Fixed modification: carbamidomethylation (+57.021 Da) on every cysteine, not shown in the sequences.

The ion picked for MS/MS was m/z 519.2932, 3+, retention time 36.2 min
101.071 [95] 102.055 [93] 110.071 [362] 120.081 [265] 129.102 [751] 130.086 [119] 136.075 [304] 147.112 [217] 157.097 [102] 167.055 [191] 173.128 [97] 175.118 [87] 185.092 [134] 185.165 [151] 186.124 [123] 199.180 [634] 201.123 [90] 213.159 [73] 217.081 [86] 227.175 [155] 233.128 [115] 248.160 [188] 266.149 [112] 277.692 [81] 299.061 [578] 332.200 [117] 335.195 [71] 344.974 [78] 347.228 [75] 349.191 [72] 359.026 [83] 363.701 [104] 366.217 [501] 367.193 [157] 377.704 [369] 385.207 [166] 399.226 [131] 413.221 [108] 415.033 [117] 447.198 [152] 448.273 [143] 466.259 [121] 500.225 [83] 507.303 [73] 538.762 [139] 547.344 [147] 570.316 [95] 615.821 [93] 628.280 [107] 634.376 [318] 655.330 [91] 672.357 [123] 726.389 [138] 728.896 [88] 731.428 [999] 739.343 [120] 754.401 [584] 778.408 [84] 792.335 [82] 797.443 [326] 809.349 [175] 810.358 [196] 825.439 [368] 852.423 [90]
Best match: VLRAPCGAPSVTVTK (confidence 0.99)
Molecular formula: C67H118N20O20S
Precursor mass error: +1.7 ppm
Protein match: Outer dense fiber protein 2 (ODF2, Q5BJF6)
Taxon: Homo sapiens
Observed mass: 1554.858 Da
Order not shown by the fragments: R3-C6
Peak labels:
101.071 [95][n/a] 102.055 [93][n/a] 110.071 [362][n/a] 120.081 [265][n/a] 129.102 [751][y1-H2O] 130.086 [119][y1-NH3] 136.075 [304][n/a] 147.112 [217][y1] 157.097 [102][n/a] 167.055 [191][n/a] 173.128 [97][n/a] 175.118 [87][n/a] 185.092 [134][n/a] 185.165 [151][a2] 186.124 [123][n/a] 199.180 [634][n/a] 201.123 [90][n/a] 213.159 [73][b2] 217.081 [86][n/a] 227.175 [155][n/a] 233.128 [115][n/a] 248.160 [188][y2] 266.149 [112][n/a] 277.692 [81][n/a] 299.061 [578][n/a] 332.200 [117][n/a] 335.195 [71][n/a] 344.974 [78][n/a] 347.228 [75][y3] 349.191 [72][b6++] 359.026 [83][n/a] 363.701 [104][n/a] 366.217 [501][y7++] 367.193 [157][n/a] 377.704 [369][b7++] 385.207 [166][int PSVT] 399.226 [131][n/a] 413.221 [108][b8++] 415.033 [117][n/a] 447.198 [152][n/a] 448.273 [143][y4] 466.259 [121][n/a] 500.225 [83][n/a] 507.303 [73][n/a] 538.762 [139][n/a] 547.344 [147][y5] 570.316 [95][n/a] 615.821 [93][n/a] 628.280 [107][n/a] 634.376 [318][y6] 655.330 [91][n/a] 672.357 [123][y13++] 726.389 [138][n/a] 728.896 [88][y14++] 731.428 [999][y7] 739.343 [120][n/a] 754.401 [584][b7] 778.408 [84][n/a] 792.335 [82][n/a] 797.443 [326][a8] 809.349 [175][n/a] 810.358 [196][n/a] 825.439 [368][b8] 852.423 [90][n/a]

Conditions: This sample is of Homo sapiens origin. Recorded for this sample: material: ejaculated spermatozoa. Digested with trypsin. Fragmentation mode: HCD.